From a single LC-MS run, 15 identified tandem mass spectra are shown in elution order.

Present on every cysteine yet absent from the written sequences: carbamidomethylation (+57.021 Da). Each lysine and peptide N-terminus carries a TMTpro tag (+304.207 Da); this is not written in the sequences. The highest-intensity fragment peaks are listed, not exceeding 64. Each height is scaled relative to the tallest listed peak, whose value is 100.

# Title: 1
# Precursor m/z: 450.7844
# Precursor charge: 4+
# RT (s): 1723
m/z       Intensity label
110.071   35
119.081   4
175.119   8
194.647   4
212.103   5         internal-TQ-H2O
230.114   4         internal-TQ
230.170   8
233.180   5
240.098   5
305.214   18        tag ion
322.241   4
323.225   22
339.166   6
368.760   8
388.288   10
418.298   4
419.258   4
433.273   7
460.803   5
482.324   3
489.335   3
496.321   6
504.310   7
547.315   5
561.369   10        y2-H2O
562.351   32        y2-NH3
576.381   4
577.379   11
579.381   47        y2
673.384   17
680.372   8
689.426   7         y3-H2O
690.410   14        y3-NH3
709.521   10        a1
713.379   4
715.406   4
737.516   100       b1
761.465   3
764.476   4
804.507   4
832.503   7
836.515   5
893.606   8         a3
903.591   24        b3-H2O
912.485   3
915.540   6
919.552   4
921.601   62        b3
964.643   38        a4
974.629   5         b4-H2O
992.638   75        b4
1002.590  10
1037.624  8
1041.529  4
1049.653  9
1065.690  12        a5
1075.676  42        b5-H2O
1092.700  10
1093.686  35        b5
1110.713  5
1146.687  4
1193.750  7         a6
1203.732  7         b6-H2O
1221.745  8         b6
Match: KPSATQQK
Probability correct: 98%
Precursor neutral mass: 1799.108 Da

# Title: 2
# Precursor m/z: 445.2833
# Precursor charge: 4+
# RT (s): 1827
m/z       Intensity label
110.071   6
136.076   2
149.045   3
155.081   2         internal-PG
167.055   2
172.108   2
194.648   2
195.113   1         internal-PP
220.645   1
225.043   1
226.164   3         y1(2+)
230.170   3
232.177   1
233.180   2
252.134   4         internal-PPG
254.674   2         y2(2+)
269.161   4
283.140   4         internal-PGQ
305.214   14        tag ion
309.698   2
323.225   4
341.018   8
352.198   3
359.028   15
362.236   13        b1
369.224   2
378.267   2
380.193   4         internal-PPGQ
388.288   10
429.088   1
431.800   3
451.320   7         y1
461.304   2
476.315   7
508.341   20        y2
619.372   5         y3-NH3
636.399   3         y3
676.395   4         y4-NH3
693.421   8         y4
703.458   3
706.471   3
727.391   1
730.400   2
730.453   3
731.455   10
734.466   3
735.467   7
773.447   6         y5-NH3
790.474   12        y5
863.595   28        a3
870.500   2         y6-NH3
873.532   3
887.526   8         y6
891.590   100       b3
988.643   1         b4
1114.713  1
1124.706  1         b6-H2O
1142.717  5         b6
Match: GPKPPGQGK
Probability correct: 99%
Precursor neutral mass: 1777.104 Da

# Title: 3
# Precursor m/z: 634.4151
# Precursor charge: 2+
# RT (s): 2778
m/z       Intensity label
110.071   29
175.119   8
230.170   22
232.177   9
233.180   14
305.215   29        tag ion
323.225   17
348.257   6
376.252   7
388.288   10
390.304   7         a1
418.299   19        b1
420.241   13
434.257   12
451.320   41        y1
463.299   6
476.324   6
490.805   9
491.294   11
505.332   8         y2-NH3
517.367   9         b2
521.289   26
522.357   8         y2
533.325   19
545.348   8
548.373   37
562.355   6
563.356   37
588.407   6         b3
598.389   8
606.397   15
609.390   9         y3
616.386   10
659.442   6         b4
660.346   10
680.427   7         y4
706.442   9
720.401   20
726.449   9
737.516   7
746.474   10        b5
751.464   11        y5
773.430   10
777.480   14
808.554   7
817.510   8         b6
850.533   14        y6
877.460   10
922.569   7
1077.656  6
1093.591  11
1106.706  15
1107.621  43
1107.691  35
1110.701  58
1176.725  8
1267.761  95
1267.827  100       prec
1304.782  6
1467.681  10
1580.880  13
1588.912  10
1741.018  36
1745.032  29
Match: LVAASAK
Probability correct: 90%
Precursor neutral mass: 1266.816 Da

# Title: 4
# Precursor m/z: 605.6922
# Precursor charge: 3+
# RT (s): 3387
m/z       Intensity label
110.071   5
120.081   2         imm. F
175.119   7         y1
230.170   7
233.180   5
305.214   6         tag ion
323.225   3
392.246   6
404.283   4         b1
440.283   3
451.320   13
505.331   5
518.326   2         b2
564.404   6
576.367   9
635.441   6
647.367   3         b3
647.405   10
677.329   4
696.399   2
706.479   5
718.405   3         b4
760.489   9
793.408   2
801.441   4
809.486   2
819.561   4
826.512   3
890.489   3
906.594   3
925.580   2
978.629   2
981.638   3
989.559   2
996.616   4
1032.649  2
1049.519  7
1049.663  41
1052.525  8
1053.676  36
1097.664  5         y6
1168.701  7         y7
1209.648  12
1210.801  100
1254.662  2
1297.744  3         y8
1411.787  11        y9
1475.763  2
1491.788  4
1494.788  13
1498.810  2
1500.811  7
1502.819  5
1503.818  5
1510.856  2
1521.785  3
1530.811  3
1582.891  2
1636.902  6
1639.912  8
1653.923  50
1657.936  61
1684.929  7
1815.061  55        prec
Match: VNEAFETLKR
Probability correct: 90%
Precursor neutral mass: 1814.055 Da

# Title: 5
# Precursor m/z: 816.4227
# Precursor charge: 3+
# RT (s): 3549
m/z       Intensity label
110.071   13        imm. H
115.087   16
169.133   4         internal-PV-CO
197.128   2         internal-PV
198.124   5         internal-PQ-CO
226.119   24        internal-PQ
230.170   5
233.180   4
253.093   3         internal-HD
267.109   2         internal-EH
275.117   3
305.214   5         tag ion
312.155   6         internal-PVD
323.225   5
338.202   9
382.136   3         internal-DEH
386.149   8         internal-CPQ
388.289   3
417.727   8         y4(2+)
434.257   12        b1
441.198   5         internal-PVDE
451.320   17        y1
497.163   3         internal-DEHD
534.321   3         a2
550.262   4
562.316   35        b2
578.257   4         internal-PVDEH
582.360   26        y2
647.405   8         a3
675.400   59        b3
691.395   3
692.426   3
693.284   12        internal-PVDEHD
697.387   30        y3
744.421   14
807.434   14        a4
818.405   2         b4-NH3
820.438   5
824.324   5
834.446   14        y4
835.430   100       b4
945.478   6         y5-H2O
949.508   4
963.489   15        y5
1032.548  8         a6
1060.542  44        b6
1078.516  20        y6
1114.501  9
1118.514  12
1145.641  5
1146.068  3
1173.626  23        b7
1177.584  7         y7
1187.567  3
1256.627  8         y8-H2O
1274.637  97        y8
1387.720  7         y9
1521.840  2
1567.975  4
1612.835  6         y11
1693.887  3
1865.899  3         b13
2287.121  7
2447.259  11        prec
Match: EQICPQIPVDEHDMK
Probability correct: 99%
Precursor neutral mass: 2446.246 Da

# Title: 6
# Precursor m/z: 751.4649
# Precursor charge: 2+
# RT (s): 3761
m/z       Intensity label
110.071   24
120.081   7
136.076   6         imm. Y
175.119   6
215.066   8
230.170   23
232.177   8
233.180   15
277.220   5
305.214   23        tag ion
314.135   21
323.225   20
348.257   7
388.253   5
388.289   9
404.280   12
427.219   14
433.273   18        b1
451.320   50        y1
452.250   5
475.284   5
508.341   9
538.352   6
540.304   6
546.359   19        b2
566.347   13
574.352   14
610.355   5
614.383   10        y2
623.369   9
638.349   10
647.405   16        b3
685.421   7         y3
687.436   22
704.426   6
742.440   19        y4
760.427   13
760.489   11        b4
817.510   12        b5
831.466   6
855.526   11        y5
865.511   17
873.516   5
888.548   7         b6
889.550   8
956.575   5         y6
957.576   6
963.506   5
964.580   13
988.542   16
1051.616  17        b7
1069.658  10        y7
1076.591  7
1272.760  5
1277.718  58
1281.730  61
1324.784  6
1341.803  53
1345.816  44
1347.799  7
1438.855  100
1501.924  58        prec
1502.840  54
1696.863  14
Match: QLTLGAYK
Probability correct: 99%
Precursor neutral mass: 1500.915 Da

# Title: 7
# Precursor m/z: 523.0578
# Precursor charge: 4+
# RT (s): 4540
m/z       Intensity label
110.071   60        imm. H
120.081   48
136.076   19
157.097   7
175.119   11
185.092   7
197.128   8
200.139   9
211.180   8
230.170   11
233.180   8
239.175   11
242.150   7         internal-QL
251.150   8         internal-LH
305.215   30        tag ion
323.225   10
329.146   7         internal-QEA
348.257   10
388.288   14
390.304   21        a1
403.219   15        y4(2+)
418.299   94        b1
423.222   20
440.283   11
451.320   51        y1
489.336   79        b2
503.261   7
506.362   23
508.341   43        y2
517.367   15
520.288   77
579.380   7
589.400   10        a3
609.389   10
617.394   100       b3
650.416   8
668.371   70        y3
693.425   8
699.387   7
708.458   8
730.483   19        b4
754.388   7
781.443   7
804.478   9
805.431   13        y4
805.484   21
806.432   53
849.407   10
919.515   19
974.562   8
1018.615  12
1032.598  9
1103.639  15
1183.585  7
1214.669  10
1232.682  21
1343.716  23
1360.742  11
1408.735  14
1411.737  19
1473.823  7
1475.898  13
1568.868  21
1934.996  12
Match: IAQLQEALLHCGK
Probability correct: 99%
Precursor neutral mass: 2088.202 Da

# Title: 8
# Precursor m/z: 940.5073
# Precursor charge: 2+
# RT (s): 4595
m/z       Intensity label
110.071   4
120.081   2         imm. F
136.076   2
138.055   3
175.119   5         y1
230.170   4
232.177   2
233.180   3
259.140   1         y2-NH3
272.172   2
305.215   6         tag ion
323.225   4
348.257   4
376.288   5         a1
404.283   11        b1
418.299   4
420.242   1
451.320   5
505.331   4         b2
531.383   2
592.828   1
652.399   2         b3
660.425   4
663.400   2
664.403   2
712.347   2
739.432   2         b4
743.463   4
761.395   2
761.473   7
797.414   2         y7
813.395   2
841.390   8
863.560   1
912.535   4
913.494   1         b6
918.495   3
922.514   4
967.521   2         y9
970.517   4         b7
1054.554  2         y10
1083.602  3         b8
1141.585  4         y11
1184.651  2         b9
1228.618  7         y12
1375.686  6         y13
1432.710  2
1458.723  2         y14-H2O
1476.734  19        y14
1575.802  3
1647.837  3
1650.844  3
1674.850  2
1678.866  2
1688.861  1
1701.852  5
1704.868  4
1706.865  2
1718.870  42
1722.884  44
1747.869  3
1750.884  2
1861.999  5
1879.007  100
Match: VTFSSSGITFSSVTR
Probability correct: 99%
Precursor neutral mass: 1879.000 Da

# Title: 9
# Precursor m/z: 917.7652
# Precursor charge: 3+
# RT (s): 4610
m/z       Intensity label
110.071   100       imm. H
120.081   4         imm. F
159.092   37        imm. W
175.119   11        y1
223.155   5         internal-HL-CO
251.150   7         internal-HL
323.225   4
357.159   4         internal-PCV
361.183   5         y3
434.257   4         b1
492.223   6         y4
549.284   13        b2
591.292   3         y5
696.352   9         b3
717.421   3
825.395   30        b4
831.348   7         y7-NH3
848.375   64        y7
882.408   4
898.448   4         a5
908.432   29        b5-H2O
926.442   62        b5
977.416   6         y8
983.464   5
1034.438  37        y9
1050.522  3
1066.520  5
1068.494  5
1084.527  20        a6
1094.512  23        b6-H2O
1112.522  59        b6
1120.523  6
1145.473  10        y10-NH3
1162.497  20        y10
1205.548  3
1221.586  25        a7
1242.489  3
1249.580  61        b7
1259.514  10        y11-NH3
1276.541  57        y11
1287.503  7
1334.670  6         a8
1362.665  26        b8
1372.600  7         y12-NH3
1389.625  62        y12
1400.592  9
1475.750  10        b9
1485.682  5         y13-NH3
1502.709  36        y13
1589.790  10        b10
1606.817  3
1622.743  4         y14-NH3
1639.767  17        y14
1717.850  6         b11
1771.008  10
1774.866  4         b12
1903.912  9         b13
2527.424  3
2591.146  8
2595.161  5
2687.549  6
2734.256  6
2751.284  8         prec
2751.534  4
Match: EDFETWHLLNQGEPCVMGER
Probability correct: 99%
Precursor neutral mass: 2750.274 Da

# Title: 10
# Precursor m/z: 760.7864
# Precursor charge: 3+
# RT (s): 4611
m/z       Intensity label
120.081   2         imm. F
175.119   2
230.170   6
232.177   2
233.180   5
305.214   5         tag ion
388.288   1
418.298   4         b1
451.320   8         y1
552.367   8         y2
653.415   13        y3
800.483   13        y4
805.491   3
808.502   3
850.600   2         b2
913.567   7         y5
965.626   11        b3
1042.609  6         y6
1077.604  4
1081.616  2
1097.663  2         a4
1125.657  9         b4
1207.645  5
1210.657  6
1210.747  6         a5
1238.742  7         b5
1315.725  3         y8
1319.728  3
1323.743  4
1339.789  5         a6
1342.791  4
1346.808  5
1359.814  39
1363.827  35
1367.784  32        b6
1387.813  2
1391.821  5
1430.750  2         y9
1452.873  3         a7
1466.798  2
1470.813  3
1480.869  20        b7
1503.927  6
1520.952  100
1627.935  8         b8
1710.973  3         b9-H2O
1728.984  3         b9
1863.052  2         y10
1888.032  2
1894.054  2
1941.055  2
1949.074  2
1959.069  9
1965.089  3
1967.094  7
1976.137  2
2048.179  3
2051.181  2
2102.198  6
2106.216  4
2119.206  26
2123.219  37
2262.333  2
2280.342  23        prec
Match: LKDCIELFTTK
Probability correct: 99%
Precursor neutral mass: 2279.337 Da

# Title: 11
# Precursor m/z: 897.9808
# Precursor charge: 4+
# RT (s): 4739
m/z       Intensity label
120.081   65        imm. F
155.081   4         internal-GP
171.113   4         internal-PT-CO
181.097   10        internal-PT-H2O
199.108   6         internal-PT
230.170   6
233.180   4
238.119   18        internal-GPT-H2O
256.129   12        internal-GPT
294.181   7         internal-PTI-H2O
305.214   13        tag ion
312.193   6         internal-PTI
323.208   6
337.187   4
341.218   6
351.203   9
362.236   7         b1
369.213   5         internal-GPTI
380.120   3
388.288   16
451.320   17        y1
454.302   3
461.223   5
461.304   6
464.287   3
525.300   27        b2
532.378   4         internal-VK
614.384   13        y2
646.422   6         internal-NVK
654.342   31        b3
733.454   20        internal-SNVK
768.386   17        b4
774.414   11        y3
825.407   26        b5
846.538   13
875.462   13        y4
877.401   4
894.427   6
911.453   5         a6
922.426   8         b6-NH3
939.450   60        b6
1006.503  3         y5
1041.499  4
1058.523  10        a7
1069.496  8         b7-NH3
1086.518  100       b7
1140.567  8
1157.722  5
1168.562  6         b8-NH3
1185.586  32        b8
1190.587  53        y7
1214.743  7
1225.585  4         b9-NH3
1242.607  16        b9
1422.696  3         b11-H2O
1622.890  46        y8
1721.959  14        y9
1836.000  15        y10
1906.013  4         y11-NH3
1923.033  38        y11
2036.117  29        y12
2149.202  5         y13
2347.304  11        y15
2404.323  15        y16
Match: GYENGNFVGPTIISNVKPSMTCYK
Probability correct: 99%
Precursor neutral mass: 3587.894 Da

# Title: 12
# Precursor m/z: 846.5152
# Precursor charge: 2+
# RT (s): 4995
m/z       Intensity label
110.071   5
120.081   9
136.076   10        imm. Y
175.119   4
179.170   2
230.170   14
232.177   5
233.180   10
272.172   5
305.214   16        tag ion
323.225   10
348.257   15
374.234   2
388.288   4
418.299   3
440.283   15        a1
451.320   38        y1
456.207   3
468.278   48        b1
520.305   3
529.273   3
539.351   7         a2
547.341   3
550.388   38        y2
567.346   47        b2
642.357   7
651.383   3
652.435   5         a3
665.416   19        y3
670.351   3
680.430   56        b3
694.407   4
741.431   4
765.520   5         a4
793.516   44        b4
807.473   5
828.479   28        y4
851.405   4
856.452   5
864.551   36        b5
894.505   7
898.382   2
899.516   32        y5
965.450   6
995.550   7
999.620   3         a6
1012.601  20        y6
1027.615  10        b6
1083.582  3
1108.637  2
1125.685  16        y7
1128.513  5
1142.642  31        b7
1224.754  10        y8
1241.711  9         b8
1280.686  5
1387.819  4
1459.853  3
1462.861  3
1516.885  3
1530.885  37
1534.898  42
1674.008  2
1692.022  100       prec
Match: YVLLAYDVK
Probability correct: 99%
Precursor neutral mass: 1691.016 Da

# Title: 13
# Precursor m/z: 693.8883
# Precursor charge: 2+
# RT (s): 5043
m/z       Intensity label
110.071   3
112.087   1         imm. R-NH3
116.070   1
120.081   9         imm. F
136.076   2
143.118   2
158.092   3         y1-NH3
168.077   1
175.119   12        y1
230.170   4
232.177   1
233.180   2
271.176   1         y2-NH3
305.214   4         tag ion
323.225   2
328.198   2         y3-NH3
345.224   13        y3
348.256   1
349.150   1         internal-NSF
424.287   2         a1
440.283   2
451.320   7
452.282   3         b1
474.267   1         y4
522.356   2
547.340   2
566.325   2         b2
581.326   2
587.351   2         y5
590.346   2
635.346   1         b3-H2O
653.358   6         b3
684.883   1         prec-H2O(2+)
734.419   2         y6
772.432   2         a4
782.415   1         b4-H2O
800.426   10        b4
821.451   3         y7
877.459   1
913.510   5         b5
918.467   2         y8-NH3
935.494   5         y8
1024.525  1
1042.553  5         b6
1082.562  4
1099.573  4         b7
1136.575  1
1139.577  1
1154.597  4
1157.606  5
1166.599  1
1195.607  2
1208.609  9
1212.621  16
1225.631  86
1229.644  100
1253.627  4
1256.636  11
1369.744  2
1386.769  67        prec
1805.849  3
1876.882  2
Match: FNSFLEGLR
Probability correct: 99%
Precursor neutral mass: 1385.762 Da

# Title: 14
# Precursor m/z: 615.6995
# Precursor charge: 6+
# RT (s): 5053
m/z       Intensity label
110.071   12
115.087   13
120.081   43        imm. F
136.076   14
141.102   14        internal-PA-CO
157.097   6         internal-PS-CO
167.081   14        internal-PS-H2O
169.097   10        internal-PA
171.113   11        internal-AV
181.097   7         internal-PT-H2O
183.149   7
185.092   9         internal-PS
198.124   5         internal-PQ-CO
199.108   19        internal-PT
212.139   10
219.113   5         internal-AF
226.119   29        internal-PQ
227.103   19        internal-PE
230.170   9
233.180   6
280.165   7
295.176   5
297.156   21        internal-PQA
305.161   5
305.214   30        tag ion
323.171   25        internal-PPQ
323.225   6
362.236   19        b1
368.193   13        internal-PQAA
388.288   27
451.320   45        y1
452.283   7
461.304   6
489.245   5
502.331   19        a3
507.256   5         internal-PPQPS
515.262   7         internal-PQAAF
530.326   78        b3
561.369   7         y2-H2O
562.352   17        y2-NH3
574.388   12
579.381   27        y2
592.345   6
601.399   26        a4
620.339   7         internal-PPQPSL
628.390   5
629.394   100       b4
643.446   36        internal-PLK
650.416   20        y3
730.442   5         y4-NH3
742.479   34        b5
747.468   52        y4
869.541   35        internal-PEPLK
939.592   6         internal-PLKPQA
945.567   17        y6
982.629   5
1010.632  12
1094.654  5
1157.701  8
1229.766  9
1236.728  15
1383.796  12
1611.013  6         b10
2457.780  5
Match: GPAVLPEPLKPQAAFPPQPSLPTPAQK
Probability correct: 90%
Precursor neutral mass: 3688.153 Da

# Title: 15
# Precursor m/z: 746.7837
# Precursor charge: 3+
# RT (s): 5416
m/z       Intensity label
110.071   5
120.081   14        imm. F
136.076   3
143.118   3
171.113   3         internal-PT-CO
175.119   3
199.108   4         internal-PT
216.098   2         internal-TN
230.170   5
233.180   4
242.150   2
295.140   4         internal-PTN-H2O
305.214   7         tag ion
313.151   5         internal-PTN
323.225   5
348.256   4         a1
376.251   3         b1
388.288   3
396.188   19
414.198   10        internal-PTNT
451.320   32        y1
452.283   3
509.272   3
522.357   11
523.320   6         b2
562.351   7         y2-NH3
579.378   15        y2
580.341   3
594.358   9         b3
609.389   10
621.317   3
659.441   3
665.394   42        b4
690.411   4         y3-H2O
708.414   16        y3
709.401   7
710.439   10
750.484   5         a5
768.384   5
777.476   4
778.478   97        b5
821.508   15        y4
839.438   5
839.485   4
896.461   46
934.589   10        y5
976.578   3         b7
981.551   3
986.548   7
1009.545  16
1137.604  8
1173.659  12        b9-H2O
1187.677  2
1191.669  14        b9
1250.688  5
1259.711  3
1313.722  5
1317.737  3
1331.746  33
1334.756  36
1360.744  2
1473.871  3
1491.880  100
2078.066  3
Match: AFAAIPTNTLLLEQK
Probability correct: 99%
Precursor neutral mass: 2237.329 Da

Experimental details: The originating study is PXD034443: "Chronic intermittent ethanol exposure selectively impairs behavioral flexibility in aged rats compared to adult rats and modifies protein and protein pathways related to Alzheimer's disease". Biological source: Rattus norvegicus. Recorded for this sample: material: hippocampus; time: aged (70 weeks old at start); tmt mix: ethanol gavage and water gavage rats; fraction: 16. Peptides were produced with trypsin as the protease. MS/MS acquired on Q Exactive HF.